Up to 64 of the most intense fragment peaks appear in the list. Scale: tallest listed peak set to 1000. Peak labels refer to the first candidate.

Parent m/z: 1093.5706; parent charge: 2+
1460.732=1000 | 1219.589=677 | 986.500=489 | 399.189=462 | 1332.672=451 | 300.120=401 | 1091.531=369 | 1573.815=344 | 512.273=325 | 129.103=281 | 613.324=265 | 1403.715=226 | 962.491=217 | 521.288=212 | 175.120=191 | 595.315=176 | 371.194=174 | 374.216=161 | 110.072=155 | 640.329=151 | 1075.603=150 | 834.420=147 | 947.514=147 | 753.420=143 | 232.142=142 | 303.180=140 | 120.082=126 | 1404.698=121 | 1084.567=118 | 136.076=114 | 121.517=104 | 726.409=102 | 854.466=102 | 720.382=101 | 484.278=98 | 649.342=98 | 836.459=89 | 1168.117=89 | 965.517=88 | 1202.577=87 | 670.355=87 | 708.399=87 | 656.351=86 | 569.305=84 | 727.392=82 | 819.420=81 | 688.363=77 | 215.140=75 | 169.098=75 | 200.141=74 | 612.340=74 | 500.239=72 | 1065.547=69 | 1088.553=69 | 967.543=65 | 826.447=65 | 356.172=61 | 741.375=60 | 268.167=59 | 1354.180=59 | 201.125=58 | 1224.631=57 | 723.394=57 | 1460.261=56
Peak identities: 120.082 Imm-F; 175.120 y1; 215.140 b2; 232.142 y2; 300.120 internal PSD; 303.180 y3; 371.194 internal IQE; 374.216 y4; 399.189 internal PSDV; 512.273 internal PSDVI; 521.288 y5; 595.315 b6-18; 613.324 b6; 649.342 y6; 708.399 b7-18; 720.382 y7; 726.409 b7; 834.420 y8; 836.459 b9-18; 854.466 b9; 962.491 y9; 967.543 b10; 986.500 y19^2+; 1084.567 parent-18^2+; 1091.531 y10; 1202.577 y11-17; 1219.589 y11; 1332.672 y12; 1403.715 y13; 1460.732 y14; 1573.815 y15
Hits:
#1 LTPSDVIGAIQEQNAQFAAGR	99%
Mods: none
Calculated monoisotopic mass: 2185.1127 Da
Mass error: +6.4 ppm
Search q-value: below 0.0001
Protein match: Multidrug resistance protein, putative (DVU_0061, Q72G02)
Taxon: Nitratidesulfovibrio vulgaris
Neutral mass: 2185.127 Da
Order not shown by the fragments: L1-T2, P3-V6

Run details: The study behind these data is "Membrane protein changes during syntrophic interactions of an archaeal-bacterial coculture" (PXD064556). The study covers Nitratidesulfovibrio vulgaris str. Hildenborough and Methanococcus maripaludis S2. The study examines how membrane proteins change when the methanogenic archaeon Methanococcus maripaludis grows in syntrophic coculture with the bacterium Desulfovibrio vulgaris. Monocultures of each partner and cocultures were grown anaerobically in CCMA medium to stationary phase, in 5 biological replicates each, and analysed by label-free proteomics. Enzymatic digestion was performed using trypsin. Acquisition details: instrument Orbitrap Exploris 480, fragmentation HCD.